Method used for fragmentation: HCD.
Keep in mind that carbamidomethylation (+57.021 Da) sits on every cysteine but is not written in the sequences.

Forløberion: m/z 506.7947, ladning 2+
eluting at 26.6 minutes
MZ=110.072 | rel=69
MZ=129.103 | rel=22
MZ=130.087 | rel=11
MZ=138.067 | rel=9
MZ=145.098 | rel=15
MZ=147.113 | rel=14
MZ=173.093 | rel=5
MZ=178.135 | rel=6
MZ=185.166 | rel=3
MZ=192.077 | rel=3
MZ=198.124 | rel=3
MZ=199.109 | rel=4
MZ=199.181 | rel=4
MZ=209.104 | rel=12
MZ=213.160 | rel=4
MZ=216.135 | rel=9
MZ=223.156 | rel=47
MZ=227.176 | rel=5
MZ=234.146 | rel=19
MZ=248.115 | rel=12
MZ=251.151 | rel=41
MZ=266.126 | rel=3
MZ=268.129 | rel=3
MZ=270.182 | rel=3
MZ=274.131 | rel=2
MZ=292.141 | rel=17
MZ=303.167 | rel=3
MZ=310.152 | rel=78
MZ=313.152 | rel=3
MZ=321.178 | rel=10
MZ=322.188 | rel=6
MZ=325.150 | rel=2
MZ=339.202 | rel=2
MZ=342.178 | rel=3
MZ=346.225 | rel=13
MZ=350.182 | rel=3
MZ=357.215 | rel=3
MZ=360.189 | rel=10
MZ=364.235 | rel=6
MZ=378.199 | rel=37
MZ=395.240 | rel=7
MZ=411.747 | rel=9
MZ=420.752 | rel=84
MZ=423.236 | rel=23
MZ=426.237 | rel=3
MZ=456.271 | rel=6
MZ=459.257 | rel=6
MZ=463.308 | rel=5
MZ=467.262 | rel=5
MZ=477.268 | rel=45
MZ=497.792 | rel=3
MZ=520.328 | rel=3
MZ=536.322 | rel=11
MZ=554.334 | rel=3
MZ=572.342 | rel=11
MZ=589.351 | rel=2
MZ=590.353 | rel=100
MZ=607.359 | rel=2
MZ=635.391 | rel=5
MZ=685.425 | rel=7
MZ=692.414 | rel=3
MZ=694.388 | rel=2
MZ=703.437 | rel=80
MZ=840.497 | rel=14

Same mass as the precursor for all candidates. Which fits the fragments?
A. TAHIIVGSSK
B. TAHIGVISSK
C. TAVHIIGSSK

(A)
Ion matches (b and y): 16 for A, 12 for B and 10 for C.

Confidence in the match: very high, 99%
Fragment ions: 590.353: y6 | 420.752: y8^2+ | 703.437: y7 | 310.152: b3 | 110.072: immonium H | 223.156: HI-28 internal | 477.268: y5 | 251.151: HI internal | 378.199: y4 | 423.236: b4 | 129.103: y1-18 | 234.146: y2 | 292.141: b3-18 | 145.098: a2 | 147.113: y1 | 840.497: y8 | 209.104: AH internal | 572.342: y6-18 | 536.322: b5 | 130.087: y1-17 | 321.178: y3 | 360.189: y4-18 | 216.135: y2-18 | 411.747: y8-18^2+ | 395.240: a4 | 685.425: y7-18 | 459.257: y5-18 | 364.235: HII internal | 322.188: AHI internal | 456.271: y9^2+ | 227.176: II internal | 635.391: b6 | 173.093: b2 | 199.181: II-28 internal | 213.160: IV internal | 497.792: p-18^2+ | 303.167: y3-18 | 185.166: IV-28 internal | 270.182: IVG internal | 357.215: IVGS internal | 692.414: b7